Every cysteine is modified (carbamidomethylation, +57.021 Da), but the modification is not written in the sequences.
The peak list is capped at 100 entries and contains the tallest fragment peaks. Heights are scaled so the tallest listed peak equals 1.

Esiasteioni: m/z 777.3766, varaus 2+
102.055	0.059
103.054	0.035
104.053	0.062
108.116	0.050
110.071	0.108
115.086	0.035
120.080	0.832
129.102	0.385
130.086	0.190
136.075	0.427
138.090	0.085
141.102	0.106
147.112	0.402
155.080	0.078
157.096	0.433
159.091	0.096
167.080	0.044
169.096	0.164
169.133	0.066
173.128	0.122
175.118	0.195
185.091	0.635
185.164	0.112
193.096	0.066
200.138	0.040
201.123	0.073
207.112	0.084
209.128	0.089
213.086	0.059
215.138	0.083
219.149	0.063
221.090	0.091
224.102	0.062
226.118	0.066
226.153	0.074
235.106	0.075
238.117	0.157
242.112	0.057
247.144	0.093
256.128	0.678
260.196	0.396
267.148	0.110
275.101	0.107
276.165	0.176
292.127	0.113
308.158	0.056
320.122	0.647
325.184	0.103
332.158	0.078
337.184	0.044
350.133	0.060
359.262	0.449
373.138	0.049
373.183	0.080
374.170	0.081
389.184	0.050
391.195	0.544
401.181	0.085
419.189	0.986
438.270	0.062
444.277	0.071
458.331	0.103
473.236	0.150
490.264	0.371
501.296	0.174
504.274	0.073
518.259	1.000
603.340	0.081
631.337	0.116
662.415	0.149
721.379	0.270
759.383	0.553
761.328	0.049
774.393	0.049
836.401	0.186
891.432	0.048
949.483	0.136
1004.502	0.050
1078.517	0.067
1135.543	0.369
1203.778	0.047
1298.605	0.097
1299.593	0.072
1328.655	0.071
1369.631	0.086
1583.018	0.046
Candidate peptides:
* SPAYGEIDGYGPSLK: 0.99
Modifications: none
Formula: C70H104N16O24
Calculated monoisotopic mass: 1552.7409 Da
Mass error: -1.5 ppm
Bonds covered: 11 of 14
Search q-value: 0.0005
Protein: Methylenetetrahydrofolate reductase (NAD(P)H) (DASC09_007950, A0AAV5QGE3)
Residues: 378-392
Observed mass: 1552.739 Da
Order not fixed by the main ion series: S1-P2, G9-Y10, P12-S13
Peak labels: Imm-E = 102.055; y1-H2O = 129.102; y1-NH3 = 130.086; Imm-Y = 136.075; y1 = 147.112; a2 = 157.096; b2-H2O = 167.080; b2 = 185.091; int. GPS-H2O = 224.102; b3-H2O = 238.117; int. GPS = 242.112; b3 = 256.128; y2 = 260.196; int. AYG = 292.127; int. PAY = 332.158; int. YGE = 350.133; a4 = 391.195; b4-H2O = 401.181; b4 = 419.189; y4 = 444.277; y5 = 501.296; y7 = 721.379; y8 = 836.401; y9 = 949.483; y10 = 1078.517; y11 = 1135.543; y12 = 1298.605; y13 = 1369.631

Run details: The sample was obtained from Saccharomycopsis capsularis. Sample conditions: strain: CBS5638; material: cells; time: 3 days (vegetative growth); medium: YPD agar. Digestion was done with trypsin. Instrument: Q Exactive. Fragment m/z values are singly charged equivalents where a charge could be assigned, and as recorded otherwise.